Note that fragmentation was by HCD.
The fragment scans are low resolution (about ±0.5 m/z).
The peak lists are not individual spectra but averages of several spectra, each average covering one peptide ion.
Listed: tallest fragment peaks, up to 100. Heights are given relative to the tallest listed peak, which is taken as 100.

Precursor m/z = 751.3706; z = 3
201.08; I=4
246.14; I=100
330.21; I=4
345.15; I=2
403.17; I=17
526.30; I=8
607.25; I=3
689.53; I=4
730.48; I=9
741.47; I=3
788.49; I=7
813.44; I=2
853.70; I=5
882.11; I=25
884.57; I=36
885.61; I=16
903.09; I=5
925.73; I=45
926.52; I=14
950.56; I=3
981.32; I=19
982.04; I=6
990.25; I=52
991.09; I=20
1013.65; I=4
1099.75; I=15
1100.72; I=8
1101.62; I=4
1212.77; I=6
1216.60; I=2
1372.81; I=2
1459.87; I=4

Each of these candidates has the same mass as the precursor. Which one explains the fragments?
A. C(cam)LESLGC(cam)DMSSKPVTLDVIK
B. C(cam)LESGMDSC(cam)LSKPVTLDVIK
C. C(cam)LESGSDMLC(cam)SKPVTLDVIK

B
The b and y ions that match come to 7 for A, 13 for B and 9 for C.

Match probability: 99%
Ion assignments: y8 = 884.57; y10 = 1099.75; y11 = 1212.77; y11++ = 607.25; y12 = 1372.81; y13 = 1459.87; y13++ = 730.48; y15++ = 853.70; y16++ = 882.11; y17++ = 925.73; y18++ = 990.25; b3 = 403.17; a2 = 246.14; y18-H2O++ or y18-NH3++ = 981.32; y8 M+1 = 885.61; y10 M+1 = 1100.72